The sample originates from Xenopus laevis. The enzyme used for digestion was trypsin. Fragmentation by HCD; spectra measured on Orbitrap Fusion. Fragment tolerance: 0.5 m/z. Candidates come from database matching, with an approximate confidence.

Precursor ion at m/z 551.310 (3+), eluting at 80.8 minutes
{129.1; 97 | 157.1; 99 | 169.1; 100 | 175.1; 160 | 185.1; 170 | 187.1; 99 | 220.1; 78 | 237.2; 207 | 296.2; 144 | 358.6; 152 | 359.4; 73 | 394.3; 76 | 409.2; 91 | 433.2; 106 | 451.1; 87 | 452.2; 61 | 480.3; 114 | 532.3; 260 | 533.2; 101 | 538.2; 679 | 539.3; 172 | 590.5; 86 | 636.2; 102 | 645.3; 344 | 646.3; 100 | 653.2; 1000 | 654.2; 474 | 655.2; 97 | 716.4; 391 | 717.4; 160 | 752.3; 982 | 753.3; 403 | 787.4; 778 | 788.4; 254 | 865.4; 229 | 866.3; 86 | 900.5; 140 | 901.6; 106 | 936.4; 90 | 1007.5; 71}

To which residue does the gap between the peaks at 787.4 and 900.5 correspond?
Peak-to-peak difference 113.1; matches leucine or isoleucine (L/I), residue mass 113.1.

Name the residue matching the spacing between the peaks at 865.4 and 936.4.
The difference is 71.0, which corresponds to alanine (A), residue mass 71.0.

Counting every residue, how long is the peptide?
Its length is 15 residues.

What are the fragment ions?
653.2 = y5, 752.3 = y6, 787.4 = b8, 538.2 = y4, 654.2 = y5 M+1, 753.3 = y6 M+1, 716.4 = b7, 645.3 = b6, 532.3 = b5, 788.4 = b8 M+1, 865.4 = y7, 237.2 = b2, 539.3 = y4 M+1, 175.1 = y1, 717.4 = b7 M+1, 358.6 = b7++, 900.5 = b9, 433.2 = b4 or y7++, 636.2 = y5-NH3, 533.2 = b5 M+1, 646.3 = b6 M+1, 157.1 = y1-H2O, 936.4 = y8, 451.1 = y3, 866.3 = y7 M+1, 220.1 = b2-NH3, 394.3 = b8++, 1007.5 = y9

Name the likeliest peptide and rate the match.
VHPVVLAAIVDSFER
ID confidence: 99%

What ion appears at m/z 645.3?
For m/z 645.3, the assignment is b6: the first 6 residues (VHPVVL), charge 1+.

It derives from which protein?
Eukaryotic translation initiation factor 3 subunit F (EIF3F, A0A248RGK4), residues 22 to 36 (shared; other genes: 3).

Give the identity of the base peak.
The identity of the m/z 653.2 peak is y5: the last 5 residues (DSFER), charge 1+.

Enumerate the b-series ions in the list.
b2, b5, b6, b7, b8 and b9.